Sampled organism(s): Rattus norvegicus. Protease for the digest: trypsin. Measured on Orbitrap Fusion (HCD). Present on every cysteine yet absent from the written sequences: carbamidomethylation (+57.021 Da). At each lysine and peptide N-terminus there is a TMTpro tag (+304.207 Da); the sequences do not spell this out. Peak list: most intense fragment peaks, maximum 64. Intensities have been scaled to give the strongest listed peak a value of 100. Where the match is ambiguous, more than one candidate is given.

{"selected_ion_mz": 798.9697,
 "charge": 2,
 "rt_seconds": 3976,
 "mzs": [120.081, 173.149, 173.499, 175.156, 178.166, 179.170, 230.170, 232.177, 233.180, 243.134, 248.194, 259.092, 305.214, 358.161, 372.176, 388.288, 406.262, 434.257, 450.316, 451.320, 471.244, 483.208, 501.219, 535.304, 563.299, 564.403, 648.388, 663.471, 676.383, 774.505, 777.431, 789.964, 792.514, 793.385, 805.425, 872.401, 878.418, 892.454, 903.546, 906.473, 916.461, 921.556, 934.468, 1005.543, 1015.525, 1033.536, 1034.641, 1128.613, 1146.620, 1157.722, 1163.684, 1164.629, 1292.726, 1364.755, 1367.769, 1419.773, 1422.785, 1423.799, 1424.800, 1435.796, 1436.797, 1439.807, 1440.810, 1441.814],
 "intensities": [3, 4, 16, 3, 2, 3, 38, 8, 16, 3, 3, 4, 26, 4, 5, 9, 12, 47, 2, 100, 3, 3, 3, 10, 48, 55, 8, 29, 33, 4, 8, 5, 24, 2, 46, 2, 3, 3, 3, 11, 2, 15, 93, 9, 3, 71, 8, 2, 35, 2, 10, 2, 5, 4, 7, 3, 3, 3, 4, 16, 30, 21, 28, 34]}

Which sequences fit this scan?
{"EELEEVIK": 0.85, "EEIEEVLK": 0.10}
I/L variants: identical fragment masses.

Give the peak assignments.
243.134 int(EL)
259.092 int(EE)
305.214 whole tag
358.161 int(EEV)
372.176 int(ELE)
406.262 a1
434.257 b1
451.320 y1
471.244 int(LEEV)
501.219 int(ELEE)
535.304 a2
563.299 b2
564.403 y2
648.388 a3
663.471 y3
676.383 b3
774.505 y4-H2O
777.431 a4
789.964 parent-H2O++
792.514 y4
805.425 b4
903.546 y5-H2O
906.473 a5
916.461 b5-H2O
921.556 y5
934.468 b5
1005.543 a6
1015.525 b6-H2O
1033.536 b6
1034.641 y6
1128.613 b7-H2O
1146.620 b7
1163.684 y7

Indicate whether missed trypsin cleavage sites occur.
Zero.

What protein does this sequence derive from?
Proteasome subunit alpha type-5 (Psma5, P34064), residues 232 to 239; it is shared, with other genes numbering 1.